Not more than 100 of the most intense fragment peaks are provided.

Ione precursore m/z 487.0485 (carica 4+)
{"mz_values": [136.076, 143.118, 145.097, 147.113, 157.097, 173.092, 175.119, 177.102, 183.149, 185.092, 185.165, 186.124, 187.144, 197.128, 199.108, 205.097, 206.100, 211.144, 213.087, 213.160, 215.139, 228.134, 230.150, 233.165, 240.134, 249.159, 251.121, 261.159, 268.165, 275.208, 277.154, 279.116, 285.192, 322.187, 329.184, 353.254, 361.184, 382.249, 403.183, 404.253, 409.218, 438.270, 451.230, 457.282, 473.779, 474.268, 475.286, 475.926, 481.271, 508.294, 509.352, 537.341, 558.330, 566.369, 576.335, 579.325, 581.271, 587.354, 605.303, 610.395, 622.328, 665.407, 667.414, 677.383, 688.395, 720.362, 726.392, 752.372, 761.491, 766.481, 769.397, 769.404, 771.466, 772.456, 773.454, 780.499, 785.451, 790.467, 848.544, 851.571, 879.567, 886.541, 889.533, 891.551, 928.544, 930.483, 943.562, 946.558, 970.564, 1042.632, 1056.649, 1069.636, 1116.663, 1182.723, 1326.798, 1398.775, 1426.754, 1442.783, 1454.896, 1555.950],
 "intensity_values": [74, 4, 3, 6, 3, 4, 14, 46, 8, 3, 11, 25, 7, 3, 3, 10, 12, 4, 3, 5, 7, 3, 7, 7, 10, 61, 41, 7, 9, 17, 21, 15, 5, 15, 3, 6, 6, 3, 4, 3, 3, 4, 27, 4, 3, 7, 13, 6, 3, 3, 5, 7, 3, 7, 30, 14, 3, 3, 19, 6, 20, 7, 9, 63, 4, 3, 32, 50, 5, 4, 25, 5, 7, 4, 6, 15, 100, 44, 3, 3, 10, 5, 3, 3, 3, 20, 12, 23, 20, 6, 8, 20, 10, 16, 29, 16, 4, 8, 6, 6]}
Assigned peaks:
147.113	y1 +K
275.208	y2 +K
404.253	y3 +E
475.286	y4 +A
576.335	y5 +T
677.383	y6 +T
790.467	y7 +L
889.533	y8 +V
946.558	y9 +G
473.779	y9++
1116.663	y11 +GI
1326.798	y13 +PL
1454.896	y14 +K
1555.950	y15 +T
277.154	b2 +LY
886.541	b8
1056.649	b10 +IG
771.466	b15++
457.282	y4-H2O
558.330	y5-H2O
772.456	y7-H2O
928.544	y9-H2O
249.159	a2
228.134	internal GIG
268.165	internal PLG
329.184	internal AEK
403.183	internal TTAE
438.270	internal PLGIG
537.341	internal PLGIGV
136.076	imm. Y
First choice: LYLTKPLGIGVLTTAEKK (0.99)
Mods: none
Molecular formula: C91H157N21O25
Calculated monoisotopic mass: 1944.1659 Da
Error: -0.5 ppm
Intensity explained: 37%
Backbone bonds with an ion: 15 of 17
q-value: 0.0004
Protein's organism: Enterobacter cloacae
Observed mass: 1944.165 Da

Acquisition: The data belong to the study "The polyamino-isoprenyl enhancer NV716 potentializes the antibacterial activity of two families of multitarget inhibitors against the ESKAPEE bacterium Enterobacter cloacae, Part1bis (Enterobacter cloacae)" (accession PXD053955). Organism: Enterobacter cloacae. Experimental condition: strain: ATCC 23355; material: cell lysate; extract: streptavidin enrichment of click-labelled proteins. The proteins underwent trypsin digestion. For these measurements the instrument was Q Exactive Plus. The software merged each recognised isotope cluster into one peak at charge 1.